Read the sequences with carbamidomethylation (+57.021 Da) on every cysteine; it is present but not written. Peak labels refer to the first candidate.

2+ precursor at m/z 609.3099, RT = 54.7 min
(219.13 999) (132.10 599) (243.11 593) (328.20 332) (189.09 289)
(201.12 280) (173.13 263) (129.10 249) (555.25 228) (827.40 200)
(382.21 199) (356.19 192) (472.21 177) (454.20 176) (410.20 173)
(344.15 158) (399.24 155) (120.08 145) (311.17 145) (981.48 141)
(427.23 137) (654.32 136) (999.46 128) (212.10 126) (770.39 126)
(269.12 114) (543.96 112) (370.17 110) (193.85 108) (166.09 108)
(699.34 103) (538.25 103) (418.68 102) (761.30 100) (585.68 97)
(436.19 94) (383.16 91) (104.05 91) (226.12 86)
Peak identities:
219.13: y2
132.10: y1
243.11: b3
328.20: a4
189.09: int. TS
201.12: y2-H2O
827.40: b11
356.19: b4
410.20: b5-NH3
399.24: a5
981.48: b13-H2O
427.23: b5
770.39: b10
699.34: b9
Candidates, best first:
1) AGNLASGGAAGATSL	0.99
Mods: none
Matched intensity: 56%
Bonds covered: 8 of 14
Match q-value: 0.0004
Precursor neutral mass: 1216.605 Da

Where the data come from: The origin of the sample is Homo sapiens. Sarkosyl-insoluble filaments, HFIP disassembly, urea, reduction/alkylation, chymotrypsin digestion, STAGE-tip fractionation (5-60% MeCN), nanoLC C18, Q Exactive Plus, DDA top15. Conditions of this sample: material: prefrontal cortex, sarkosyl-insoluble filament extract; clinical group: FTLD-TDP type C; extract: sarkosyl-insoluble, chymotrypsin digest; fraction: 5. The peptides come from proteins digested with chymotrypsin. Which instrument and fragmentation? Q Exactive Plus and HCD.